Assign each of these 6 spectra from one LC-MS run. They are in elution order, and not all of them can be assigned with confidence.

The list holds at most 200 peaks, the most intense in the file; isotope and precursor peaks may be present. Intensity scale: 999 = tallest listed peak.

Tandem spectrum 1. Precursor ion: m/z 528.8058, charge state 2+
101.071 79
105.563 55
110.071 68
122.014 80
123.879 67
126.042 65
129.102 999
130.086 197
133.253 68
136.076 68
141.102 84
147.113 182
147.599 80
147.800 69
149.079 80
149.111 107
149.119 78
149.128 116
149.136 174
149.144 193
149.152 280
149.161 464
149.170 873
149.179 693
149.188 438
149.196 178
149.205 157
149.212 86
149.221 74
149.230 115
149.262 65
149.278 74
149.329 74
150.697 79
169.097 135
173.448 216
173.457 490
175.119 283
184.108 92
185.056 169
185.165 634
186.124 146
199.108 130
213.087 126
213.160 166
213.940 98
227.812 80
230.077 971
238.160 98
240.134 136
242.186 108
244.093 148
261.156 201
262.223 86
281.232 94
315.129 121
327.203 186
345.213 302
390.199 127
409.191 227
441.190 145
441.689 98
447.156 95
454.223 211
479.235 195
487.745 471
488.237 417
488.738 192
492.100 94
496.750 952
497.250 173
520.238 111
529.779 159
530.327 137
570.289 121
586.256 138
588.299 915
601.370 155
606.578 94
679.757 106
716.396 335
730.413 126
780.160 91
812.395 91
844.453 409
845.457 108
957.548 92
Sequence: VLNEAK[Carbamidomethyl]PTK [40%] or anything else [60%]
Fragment matches: 129.102 = y1-H2O, 185.165 = a2, 844.453 = y7, 345.213 = y3, 130.086 = y1-NH3, 327.203 = b3, 147.113 = y1, 213.160 = b2, 601.370 = y5, 730.413 = y6, 845.457 = y7 M+1, 957.548 = y8

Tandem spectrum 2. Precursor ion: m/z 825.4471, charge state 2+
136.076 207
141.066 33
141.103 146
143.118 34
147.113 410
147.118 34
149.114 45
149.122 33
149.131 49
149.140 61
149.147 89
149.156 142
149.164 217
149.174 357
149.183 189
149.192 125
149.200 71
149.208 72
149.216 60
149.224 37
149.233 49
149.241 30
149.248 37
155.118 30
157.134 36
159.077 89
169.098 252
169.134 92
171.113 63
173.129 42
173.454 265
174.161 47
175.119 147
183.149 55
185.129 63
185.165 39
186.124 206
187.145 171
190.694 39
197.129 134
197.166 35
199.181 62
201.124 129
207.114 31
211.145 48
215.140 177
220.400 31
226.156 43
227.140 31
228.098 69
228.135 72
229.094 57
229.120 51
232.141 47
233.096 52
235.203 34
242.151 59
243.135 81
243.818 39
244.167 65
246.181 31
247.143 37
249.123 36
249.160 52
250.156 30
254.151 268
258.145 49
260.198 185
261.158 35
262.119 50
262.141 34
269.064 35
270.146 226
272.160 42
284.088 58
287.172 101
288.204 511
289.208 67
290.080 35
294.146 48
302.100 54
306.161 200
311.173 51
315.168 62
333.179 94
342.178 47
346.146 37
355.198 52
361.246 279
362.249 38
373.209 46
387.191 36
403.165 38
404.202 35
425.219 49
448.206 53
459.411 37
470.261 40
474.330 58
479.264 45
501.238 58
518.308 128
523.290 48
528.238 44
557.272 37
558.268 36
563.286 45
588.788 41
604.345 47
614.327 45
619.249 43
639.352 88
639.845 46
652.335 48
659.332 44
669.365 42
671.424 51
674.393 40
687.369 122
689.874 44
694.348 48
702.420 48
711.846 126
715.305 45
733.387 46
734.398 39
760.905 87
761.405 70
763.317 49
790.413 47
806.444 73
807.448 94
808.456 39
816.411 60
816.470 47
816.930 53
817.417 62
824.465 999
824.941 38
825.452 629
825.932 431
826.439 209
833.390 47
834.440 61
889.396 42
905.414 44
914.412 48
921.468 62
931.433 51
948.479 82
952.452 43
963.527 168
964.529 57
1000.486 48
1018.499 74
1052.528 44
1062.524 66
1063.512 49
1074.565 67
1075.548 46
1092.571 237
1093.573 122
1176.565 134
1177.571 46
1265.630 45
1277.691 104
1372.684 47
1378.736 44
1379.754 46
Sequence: GTLTK[Carbamidomethyl]EFNNNITIK [75%] or anything else [25%]
Fragment matches: 825.452 = precursor^2+, 147.113 = y1, 361.246 = y3, 254.151 = b3-H2O, 1092.571 = y9, 260.198 = y2, 963.527 = y8, 1176.565 = b10, 1093.573 = y9 M+1, 687.369 = b6, 1277.691 = y10, 159.077 = b2, 639.352 = y10^2+, 948.479 = b8, 806.444 = a7, 1074.565 = y9-H2O, 1062.524 = b9, 244.167 = a3, 817.417 = b7-NH3, 834.440 = b7, 474.330 = y4, 964.529 = y8 M+1, 816.930 = precursor-NH3^2+, 355.198 = b4-H2O, 702.420 = y6, 1372.684 = b12-H2O, 342.178 = internal NNI, 1075.548 = y9-NH3, 373.209 = b4, 1177.571 = b10 M+1, 563.286 = internal TK[Carbamidomethyl]EF, 1378.736 = y11, 689.874 = y11^2+, 669.365 = b6-H2O, 272.160 = b3, 588.788 = b10^2+, 362.249 = y3 M+1, 141.066 = b2-H2O

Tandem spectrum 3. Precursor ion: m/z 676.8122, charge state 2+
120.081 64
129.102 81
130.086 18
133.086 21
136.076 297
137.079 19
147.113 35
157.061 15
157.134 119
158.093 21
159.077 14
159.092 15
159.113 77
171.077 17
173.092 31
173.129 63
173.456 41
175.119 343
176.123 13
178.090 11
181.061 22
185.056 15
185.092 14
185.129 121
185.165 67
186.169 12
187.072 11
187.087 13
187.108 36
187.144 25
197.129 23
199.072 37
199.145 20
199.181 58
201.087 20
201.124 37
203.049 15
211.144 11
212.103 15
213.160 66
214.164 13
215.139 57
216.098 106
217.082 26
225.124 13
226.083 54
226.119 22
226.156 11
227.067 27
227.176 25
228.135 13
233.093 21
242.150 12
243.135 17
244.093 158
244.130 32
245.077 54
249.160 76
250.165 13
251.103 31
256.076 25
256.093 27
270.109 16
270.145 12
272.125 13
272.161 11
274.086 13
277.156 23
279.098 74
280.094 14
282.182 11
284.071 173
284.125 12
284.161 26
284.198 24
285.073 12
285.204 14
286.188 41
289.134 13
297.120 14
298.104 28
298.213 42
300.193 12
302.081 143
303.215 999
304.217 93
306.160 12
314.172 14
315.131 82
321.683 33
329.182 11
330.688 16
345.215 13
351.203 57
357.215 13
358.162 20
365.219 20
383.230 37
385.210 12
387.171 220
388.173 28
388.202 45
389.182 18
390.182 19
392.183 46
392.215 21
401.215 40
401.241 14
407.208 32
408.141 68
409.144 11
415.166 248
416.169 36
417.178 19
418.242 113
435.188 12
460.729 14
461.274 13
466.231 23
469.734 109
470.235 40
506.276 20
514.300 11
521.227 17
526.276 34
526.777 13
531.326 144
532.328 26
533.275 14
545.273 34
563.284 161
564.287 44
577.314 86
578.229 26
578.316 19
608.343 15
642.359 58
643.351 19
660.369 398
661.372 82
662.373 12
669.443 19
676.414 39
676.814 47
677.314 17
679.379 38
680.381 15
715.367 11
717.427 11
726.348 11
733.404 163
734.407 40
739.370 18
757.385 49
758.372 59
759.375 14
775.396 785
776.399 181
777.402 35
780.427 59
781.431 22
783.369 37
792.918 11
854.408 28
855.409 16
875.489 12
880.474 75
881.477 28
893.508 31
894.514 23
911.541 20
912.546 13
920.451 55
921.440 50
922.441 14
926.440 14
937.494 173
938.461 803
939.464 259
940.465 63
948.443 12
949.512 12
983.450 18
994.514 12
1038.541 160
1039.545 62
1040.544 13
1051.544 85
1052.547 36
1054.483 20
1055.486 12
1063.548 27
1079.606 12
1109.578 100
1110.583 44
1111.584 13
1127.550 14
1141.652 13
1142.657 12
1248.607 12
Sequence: C[Pyro-carbamidomethyl]SALYDEIDKR [70%] or anything else [30%]
Fragment matches: 303.215 = y2, 938.461 = y7, 775.396 = y6, 660.369 = y5, 175.119 = y1, 136.076 = Y immonium, 939.464 = y7 M+1, 415.166 = b4, 387.171 = a4, 776.399 = y6 M+1, 284.071 = b3-H2O, 531.326 = y4, 302.081 = b3, 185.129 = internal AL, 157.134 = internal AL-CO, 418.242 = y3, 469.734 = y7^2+, 304.217 = y2 M+1, 1051.544 = y8, 661.372 = y5 M+1, 249.160 = internal LY-CO, 279.098 = internal YD, 408.141 = internal YDE, 940.465 = y7 M+2, 758.372 = y6-NH3, 642.359 = y5-H2O, 215.139 = internal EI-CO, 920.451 = y7-H2O, 245.077 = internal DE, 921.440 = y7-NH3, 757.385 = y6-H2O, 676.814 = precursor^2+, 392.183 = internal LYD, 388.202 = y6^2+, 286.188 = y2-NH3, 470.235 = y7^2+ M+1, 401.215 = y3-NH3, 1052.547 = y8 M+1, 416.169 = b4 M+1, 777.402 = y6 M+2, 526.276 = y8^2+, 321.683 = y5-H2O^2+, 244.130 = internal DK, 251.103 = internal YD-CO, 388.173 = a4 M+1, 227.067 = internal DE-H2O, 578.229 = b5, 217.082 = internal DE-CO, 532.328 = y4 M+1, 277.156 = internal LY, 158.093 = y1-NH3, 358.162 = internal DEI, 137.079 = Y immonium M+1, 521.227 = internal LYDE, 243.135 = internal EI, 677.314 = precursor^2+ M+1, 330.688 = y5^2+, 203.049 = a2, 460.729 = y7-H2O^2+, 159.077 = internal SA, 285.204 = y2-H2O, 922.441 = y7-NH3 M+1, 759.375 = y6-NH3 M+1, 357.215 = internal IDK, 274.086 = a3, 225.124 = internal EI-H2O, 176.123 = y1 M+1, 526.777 = y8^2+ M+1, 250.165 = internal LY-CO M+1, 662.373 = y5 M+2, 409.144 = internal YDE M+1, 514.300 = y4-NH3, 272.161 = internal SAL

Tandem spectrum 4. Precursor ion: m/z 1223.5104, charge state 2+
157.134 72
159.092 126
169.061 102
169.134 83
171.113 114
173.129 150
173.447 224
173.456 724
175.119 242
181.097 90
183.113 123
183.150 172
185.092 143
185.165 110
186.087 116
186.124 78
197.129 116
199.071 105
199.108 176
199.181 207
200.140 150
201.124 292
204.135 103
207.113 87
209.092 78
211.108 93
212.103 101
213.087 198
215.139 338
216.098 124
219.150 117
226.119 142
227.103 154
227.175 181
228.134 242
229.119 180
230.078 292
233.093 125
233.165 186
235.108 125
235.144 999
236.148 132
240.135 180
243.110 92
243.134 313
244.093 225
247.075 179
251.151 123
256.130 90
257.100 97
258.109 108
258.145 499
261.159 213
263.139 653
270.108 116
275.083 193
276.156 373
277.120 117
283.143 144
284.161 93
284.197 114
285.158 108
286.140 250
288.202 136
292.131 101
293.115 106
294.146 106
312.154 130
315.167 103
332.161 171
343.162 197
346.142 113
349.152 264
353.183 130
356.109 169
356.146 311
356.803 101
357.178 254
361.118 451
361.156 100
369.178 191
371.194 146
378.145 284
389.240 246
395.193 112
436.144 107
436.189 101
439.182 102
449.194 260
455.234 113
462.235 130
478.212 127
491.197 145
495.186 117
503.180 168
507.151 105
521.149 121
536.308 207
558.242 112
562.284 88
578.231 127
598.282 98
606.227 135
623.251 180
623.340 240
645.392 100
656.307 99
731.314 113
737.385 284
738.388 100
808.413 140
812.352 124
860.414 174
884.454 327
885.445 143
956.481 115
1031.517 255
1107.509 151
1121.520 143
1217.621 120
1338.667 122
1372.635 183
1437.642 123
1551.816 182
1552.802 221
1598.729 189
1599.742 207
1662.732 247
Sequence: YVMDNC[Carbamidomethyl]PEEM[Oxidation]EFFNSFIEK isolated at M+1 [99%]
Theoretical neutral mass: 2444.0011 Da
Share of listed intensity explained: 32%
Bonds covered: 10 of 18
Fragment matches: 235.144 = a2, 263.139 = b2, 258.145 = y2-H2O, 361.118 = internal MDN, 276.156 = y2, 884.454 = y7, 356.146 = internal PEE, 737.385 = y6, 349.152 = internal FNS, 1031.517 = y8, 1662.732 = y13, 389.240 = y3, 623.340 = y5, 536.308 = y4, 1599.742 = y13-CH4SO M+1, 1598.729 = y13-CH4SO, 1372.635 = y11-CH4SO, 623.251 = b5, 503.180 = internal PEEM[Oxidation], 491.197 = b4-H2O, 606.227 = b5-NH3, 236.148 = a2 M+1, 462.235 = internal NSFI, 521.149 = internal MDNC[Carbamidomethyl], 346.142 = internal VMD, 738.388 = y6 M+1

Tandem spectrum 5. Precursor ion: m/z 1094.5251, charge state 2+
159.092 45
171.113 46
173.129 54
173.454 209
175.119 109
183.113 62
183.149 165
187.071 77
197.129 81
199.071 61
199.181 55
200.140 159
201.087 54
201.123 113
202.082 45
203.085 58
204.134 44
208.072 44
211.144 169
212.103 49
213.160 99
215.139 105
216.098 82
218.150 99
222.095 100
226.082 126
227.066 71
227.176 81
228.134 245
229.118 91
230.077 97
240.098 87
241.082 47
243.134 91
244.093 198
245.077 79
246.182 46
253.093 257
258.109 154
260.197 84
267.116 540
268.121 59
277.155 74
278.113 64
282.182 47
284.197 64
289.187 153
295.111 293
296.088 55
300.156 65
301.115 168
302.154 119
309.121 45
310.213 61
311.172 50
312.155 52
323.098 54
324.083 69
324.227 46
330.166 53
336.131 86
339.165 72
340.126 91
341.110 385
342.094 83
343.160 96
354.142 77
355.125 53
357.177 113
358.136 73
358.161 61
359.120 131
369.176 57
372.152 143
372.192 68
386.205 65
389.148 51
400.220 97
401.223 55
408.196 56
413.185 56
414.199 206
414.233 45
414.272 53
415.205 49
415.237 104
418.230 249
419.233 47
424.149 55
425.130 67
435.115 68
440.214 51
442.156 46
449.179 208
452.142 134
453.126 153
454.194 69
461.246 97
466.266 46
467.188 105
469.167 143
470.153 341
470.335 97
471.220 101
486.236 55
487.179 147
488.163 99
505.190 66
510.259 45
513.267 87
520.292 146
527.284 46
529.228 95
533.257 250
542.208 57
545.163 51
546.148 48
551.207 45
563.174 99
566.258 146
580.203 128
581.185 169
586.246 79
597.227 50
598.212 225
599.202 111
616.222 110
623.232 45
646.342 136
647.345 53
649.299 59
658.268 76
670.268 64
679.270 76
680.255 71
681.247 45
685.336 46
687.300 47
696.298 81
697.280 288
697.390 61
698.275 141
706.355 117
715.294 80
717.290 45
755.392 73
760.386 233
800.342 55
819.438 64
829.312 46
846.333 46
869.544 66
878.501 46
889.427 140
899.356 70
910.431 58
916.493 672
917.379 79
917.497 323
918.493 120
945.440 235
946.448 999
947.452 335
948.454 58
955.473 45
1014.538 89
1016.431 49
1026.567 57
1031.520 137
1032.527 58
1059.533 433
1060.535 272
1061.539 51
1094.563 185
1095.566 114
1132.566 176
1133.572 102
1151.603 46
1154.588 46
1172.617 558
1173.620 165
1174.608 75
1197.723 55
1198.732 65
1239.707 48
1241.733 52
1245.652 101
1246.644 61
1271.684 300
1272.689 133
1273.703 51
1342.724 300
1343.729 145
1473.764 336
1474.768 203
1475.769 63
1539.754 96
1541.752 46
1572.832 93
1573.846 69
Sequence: ENN[Deamidated]EQVMAVLIGENLDEAAK [75%] or ENNEQ[Deamidated]VMAVLIGENLDEAAK [15%] or EN[Deamidated]NEQVMAVLIGENLDEAAK [5%]
The doubt is over which residue is modified.
Fragment matches for the leading candidate: 946.448 = y9, 1172.617 = y11, 1059.533 = y10, 341.110 = b3-H2O, 470.153 = b4-H2O, 1473.764 = y14, 947.452 = y9 M+1, 1271.684 = y12, 1342.724 = y13, 697.280 = b6-H2O, 1060.535 = y10 M+1, 533.257 = y5, 418.230 = y4, 228.134 = internal QV, 760.386 = y7, 598.212 = b5-H2O, 414.199 = internal IGEN, 1474.768 = y14 M+1, 244.093 = b2, 301.115 = internal GEN, 1173.620 = y11 M+1, 200.140 = y2-H2O, 258.109 = internal EQ, 289.187 = y3, 487.179 = internal NN[Deamidated]EQ, 1343.729 = y13 M+1, 889.427 = y8, 646.342 = y6, 1272.689 = y12 M+1, 359.120 = b3, 226.082 = b2-H2O, 302.154 = internal VMA, 201.123 = y2-NH3, 357.177 = internal EQV, 616.222 = b5, 415.237 = internal MAVL, 218.150 = y2, 213.160 = internal VL, 488.163 = b4, 400.220 = y4-H2O, 230.077 = internal NN[Deamidated], 343.160 = internal NLD, 1572.832 = y15, 229.118 = internal LD, 240.098 = internal EQ-H2O, 342.094 = b3-NH3, 216.098 = a2, 227.176 = internal LI, 715.294 = b6, 245.077 = internal N[Deamidated]E, 187.071 = internal GE, 339.165 = internal EQV-H2O, 227.066 = b2-NH3, 899.356 = b8-H2O, 1573.846 = y15 M+1, 300.156 = internal IGE, 284.197 = internal AVL, 1475.769 = y14 M+2, 358.161 = internal LDE, 948.454 = y9 M+2, 203.085 = internal MA, 401.223 = internal VMAV, 199.181 = internal LI-CO, 201.087 = internal EA, 647.345 = y6 M+1, 1061.539 = y10 M+2, 1273.703 = y12 M+2, 1016.431 = b9, 415.205 = internal IGEN M+1, 419.233 = y4 M+1, 687.300 = a6, 829.312 = b7-NH3, 846.333 = b7, 171.113 = internal AV, 202.082 = internal NN[Deamidated]-CO

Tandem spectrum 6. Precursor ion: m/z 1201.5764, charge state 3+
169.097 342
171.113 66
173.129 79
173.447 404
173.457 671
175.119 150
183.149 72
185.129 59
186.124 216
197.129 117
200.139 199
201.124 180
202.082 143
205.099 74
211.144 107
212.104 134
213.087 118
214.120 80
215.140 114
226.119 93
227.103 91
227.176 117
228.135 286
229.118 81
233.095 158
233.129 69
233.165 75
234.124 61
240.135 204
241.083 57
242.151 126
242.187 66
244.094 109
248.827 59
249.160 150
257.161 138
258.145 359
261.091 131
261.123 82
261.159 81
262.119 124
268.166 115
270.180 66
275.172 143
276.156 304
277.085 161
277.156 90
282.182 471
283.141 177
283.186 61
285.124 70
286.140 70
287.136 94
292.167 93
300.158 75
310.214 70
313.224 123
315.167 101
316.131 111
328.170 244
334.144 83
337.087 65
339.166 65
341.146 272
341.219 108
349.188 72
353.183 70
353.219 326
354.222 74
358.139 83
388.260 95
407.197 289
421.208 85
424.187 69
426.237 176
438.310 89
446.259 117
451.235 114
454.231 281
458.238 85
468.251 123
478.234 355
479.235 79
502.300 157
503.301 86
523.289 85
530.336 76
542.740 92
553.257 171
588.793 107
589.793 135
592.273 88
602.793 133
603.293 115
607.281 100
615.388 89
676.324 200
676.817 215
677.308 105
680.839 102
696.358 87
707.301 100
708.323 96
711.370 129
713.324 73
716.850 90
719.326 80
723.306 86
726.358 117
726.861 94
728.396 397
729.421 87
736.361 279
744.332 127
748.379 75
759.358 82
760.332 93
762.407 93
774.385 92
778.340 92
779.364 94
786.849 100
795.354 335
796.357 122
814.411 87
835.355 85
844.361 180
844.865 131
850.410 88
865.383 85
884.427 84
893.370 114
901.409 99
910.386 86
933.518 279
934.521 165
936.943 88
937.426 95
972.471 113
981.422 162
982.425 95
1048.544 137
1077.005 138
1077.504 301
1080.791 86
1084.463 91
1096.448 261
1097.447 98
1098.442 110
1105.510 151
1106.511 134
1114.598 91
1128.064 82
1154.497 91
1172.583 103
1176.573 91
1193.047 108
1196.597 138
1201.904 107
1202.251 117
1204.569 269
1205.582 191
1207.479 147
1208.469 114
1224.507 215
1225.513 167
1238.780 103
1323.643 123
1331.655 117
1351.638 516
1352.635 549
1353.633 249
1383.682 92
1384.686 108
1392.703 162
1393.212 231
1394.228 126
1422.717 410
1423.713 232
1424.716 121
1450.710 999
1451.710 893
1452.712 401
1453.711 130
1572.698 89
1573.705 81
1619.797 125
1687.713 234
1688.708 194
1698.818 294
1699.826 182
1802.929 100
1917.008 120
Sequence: MTLLDDMREVFVPALALN[Deamidated]GYKQDADSTEAMEK [90%]
Theoretical neutral mass: 3601.6990 Da
Share of listed intensity explained: 45%
Bonds covered: 19 of 31
Fragment matches: 1450.710 = b12, 1451.710 = b12 M+1, 1352.635 = b11 M+1, 1351.638 = b11, 282.182 = internal PAL, 1422.717 = a12, 1452.712 = b12 M+2, 258.145 = y2-H2O, 478.234 = y4, 795.354 = y7, 353.219 = internal PALA, 276.156 = y2, 1077.504 = a9, 407.197 = y3, 1204.569 = b10, 1096.448 = y10, 1353.633 = b11 M+2, 328.170 = b3-H2O, 1687.713 = y15, 1423.713 = a12 M+1, 1224.507 = y11, 676.324 = b11^2+, 1688.708 = y15 M+1, 1205.582 = b10 M+1, 844.361 = y15^2+, 553.257 = b9^2+, 1225.513 = y11 M+1, 981.422 = y9, 233.095 = b2, 1105.510 = b9, 1207.479 = y11-NH3, 1077.005 = y20^2+, 1106.511 = b9 M+1, 602.793 = b10^2+, 844.865 = y15^2+ M+1, 1453.711 = b12 M+3, 1323.643 = a11, 796.357 = y7 M+1, 1424.716 = a12 M+2, 603.293 = b10^2+ M+1, 268.166 = internal VPA, 893.370 = y8-NH3, 1098.442 = y10 M+2, 1802.929 = b16, 607.281 = y5, 786.849 = y14^2+, 1097.447 = y10 M+1, 708.323 = y6, 982.425 = y9 M+1, 774.385 = b13^2+, 778.340 = y7-NH3, 1383.682 = y25-NH3^2+, 1176.573 = a10, 716.850 = b12-H2O^2+, 1572.698 = y14, 910.386 = y8, 835.355 = y15-H2O^2+, 1573.705 = y14 M+1, 479.235 = y4 M+1, 300.158 = internal ALN[Deamidated], 205.099 = a2, 354.222 = internal PALA M+1, 349.188 = internal GYK, 286.140 = internal LN[Deamidated]G, 283.186 = internal PAL M+1

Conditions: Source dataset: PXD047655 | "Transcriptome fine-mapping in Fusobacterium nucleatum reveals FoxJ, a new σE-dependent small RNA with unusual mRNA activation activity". Sample species: Fusobacterium nucleatum subsp. nucleatum ATCC 23726. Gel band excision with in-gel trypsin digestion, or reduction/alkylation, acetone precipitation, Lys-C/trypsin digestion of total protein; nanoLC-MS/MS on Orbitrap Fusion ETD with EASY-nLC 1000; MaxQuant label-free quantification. Sample details: strain: ATCC 23726; material: cells; genome: NZ_CP028109.1. Protease: trypsin. MS2 spectra: HCD, acquired on Orbitrap Fusion.